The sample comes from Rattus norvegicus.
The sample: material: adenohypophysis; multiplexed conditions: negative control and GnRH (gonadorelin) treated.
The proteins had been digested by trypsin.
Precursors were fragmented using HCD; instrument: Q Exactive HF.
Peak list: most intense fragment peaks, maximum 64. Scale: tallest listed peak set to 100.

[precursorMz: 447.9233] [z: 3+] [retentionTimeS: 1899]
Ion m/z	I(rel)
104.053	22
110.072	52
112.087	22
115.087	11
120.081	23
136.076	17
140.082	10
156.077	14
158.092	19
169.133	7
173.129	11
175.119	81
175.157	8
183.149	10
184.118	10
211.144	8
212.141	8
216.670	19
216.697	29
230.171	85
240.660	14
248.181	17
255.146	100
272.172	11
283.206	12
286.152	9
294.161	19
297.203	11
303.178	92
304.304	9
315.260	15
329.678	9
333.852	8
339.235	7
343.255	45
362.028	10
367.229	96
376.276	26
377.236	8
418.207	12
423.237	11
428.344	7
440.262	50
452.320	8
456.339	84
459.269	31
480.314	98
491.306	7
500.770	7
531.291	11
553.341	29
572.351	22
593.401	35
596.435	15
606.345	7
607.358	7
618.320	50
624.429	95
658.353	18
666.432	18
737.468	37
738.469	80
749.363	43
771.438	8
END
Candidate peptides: {"(tmt)-HLLMSIDQR": "99%"}
Mods: a TMT 6/10/11-plex tag on the N-terminus
Molecular formula: C55[13C]4H101N16[15N]O16S
Calculated mass: 1340.7437 Da
Cleavages seen: 8 of 8
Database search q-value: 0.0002
Protein: Small ribosomal subunit protein uS15m (Mrps15, Q5XI37)
Location: 155-163
Organism: Rattus norvegicus
Fragment matches: b(2) (480.314) | b(1) (367.229) | y(2) (303.178) | whole tag (230.171) | y(1) (175.119) | imm(H) (110.072) | y(5) (618.320) | y(6) (749.363) | b(3) (593.401) | imm(R-NH3) (112.087) | imm(M) (104.053) | y(1)-NH3 (158.092) | b(2)^2+ (240.660) | y(3) (418.207) | y(4) (531.291) | b(3)^2+ (297.203) | b(1)^2+ (184.118) | y(2)-NH3 (286.152) | a(2) (452.320) | a(1) (339.235)